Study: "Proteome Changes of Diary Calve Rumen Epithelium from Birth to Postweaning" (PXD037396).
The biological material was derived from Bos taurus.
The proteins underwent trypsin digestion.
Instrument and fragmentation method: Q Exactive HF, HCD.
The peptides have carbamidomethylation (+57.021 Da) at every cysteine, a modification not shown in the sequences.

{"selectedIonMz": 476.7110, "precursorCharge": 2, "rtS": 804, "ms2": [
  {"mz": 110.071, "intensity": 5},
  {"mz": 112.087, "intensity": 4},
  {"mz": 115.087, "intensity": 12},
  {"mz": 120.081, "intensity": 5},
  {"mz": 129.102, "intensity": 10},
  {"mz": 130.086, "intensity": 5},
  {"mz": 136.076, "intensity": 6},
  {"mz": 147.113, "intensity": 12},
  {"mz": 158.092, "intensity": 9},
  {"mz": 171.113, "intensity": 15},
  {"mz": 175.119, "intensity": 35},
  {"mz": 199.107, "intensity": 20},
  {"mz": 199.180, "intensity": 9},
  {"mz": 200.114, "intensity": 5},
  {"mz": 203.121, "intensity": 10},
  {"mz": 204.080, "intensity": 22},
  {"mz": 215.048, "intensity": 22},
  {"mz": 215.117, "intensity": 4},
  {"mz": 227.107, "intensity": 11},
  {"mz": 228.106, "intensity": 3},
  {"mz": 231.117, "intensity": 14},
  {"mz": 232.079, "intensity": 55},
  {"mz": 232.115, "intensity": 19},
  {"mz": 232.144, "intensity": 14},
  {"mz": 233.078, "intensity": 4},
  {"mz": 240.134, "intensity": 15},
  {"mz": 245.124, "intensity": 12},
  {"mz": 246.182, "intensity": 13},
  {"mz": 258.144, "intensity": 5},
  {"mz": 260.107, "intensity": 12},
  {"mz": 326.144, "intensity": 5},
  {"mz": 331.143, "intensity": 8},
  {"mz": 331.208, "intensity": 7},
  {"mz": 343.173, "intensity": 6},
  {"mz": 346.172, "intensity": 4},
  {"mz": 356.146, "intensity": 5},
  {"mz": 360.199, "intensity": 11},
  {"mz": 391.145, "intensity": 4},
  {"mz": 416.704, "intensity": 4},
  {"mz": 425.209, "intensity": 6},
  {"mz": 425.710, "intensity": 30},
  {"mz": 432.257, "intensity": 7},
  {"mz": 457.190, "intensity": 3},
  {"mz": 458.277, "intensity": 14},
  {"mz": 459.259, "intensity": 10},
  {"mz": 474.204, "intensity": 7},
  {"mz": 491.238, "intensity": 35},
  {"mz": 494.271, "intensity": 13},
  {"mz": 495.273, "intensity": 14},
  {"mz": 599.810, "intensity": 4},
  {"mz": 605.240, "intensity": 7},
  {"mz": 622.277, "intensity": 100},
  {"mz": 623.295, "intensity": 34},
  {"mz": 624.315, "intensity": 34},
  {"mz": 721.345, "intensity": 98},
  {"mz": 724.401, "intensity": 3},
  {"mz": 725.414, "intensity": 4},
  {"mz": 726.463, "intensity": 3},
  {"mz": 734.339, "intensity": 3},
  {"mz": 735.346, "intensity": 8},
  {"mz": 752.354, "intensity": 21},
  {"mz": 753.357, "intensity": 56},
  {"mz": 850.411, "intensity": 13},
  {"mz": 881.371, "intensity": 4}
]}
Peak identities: 112.087: Imm-R-NH3, 158.092: y1-NH3, 175.119: y1, 203.121: internal VM-CO, 204.080: a2, 215.117: y2-NH3, 231.117: internal VM, 232.079: b2, 232.144: y2, 260.107: internal CV, 331.143: b3, 343.173: y3-NH3, 360.199: y3, 391.145: internal CVM, 474.204: y4-NH3, 491.238: y4, 622.277: y5, 721.345: y6, 881.371: y7
Sequences that fit:
1. ACVMMQGR	0.99
Mods: only the fixed ones
Elemental formula: C36H65N13O11S3
Theoretical neutral mass: 951.4089 Da
Mass error: -1.5 ppm
Explained intensity: 47%
Bond coverage: 7 of 7
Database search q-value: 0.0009
Order taken from the database: none
Another precursor seems to contribute: TPEEYVGR, charge 2, m/z 475.73; its peaks: 199.107: b2, 331.208: y3, 457.190: b4, 494.271: y4, 752.354: y6